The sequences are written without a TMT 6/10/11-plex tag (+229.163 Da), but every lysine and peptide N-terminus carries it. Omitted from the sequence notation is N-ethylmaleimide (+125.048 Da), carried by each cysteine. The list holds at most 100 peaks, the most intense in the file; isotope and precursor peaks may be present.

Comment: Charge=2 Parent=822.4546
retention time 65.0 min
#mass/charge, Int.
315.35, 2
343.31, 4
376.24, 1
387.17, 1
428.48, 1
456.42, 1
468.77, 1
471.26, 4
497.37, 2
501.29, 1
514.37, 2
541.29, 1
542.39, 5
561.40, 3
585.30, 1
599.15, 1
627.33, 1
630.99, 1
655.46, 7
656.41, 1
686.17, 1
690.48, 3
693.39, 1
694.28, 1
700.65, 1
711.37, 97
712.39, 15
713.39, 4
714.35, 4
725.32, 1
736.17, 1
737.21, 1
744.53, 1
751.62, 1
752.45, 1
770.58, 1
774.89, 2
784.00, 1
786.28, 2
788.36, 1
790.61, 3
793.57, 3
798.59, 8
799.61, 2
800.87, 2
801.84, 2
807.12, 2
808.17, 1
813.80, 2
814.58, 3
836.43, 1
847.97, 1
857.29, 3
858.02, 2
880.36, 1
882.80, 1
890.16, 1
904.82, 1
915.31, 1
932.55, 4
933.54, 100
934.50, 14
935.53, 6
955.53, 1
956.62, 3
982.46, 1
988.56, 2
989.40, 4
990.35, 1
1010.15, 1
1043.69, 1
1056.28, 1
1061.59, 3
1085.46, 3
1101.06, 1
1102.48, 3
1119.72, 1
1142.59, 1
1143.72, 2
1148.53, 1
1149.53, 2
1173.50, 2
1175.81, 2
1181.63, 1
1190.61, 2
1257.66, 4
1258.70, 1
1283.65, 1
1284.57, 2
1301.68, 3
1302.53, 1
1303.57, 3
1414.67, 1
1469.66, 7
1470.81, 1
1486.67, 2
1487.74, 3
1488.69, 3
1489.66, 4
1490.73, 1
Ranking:
- LQALYDPINPDR 0.50
- IQALYDPINPDR 0.50
Assigned peaks, taking the likeliest candidate:
b1: 343.31
b2: 471.26
a3: 514.37
b3: 542.39
b4: 655.46
b4 isotope: 656.41
y6: 711.37
y6 isotope: 712.39
a5: 790.61
b6: 933.54
b6 isotope: 934.50
y8: 989.40
y8 isotope: 990.35
y9-NH3: 1085.46
y9: 1102.48
y10: 1173.50
b9: 1257.66
b9 isotope: 1258.70
y11: 1301.68
y11 isotope: 1302.53
b11: 1469.66
b11 isotope: 1470.81

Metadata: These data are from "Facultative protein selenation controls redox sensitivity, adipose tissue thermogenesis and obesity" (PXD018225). The sample under study is from Mus musculus. The peptides result from digestion with trypsin. Mass spectrometer LTQ Orbitrap Velos, fragmentation CID. Fragment tolerance: 0.5 m/z.